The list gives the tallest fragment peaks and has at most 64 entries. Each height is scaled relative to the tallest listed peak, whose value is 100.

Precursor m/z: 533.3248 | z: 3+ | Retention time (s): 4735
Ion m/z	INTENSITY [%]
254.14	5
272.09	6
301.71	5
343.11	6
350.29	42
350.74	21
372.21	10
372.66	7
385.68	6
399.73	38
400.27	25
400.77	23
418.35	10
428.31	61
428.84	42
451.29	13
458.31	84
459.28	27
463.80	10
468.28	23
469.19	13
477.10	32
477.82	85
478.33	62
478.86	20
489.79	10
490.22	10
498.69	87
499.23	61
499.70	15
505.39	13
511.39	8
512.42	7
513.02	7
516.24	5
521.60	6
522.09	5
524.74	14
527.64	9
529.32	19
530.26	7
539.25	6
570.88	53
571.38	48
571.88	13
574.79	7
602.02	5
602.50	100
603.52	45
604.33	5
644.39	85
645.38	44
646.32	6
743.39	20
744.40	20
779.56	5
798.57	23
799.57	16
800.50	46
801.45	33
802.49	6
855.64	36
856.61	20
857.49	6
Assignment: [+304.2071]-LLAPVGVDAPSVR
Confidence: 0.99
Close rivals: none
Intensity explained: 55% | Bond coverage: 7 of 12
Assigned peaks: 458.31 [y4+] | 529.32 [y5+ +A] | 644.39 [y6+ +D] | 743.39 [y7+ +V] | 372.21 [y7++] | 800.50 [y8+ +G] | 498.69 [y10++ +PV] | 418.35 [b1+ +[+304.2071]-L] | 602.50 [b3+ +LA] | 798.57 [b5+ +PV] | 855.64 [b6+ +G] | 428.31 [b6++] | 477.82 [b7++ +V] | 570.88 [b9++ +DA] | 511.39 [y5-H2O+] | 489.79 [y10-H2O++] | 527.64 [prec-H2O+++] | 459.28 [y4+ M+1] | 530.26 [y5+ M+1] | 603.52 [b3+ M+1] | 645.38 [y6+ M+1] | 856.61 [b6+ M+1]

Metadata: The sample was sourced from Streptomyces formicae. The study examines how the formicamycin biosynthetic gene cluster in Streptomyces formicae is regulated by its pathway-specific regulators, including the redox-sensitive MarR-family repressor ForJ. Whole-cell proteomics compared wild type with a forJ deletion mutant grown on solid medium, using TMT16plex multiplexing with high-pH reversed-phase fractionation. Experimental condition: material: whole-cell biomass; medium: SFM agar; time: 5 days growth. The proteins were cleaved with trypsin. Which instrument and fragmentation? Orbitrap Eclipse and CID. Low-resolution MS/MS; allow 0.5 m/z on fragment masses.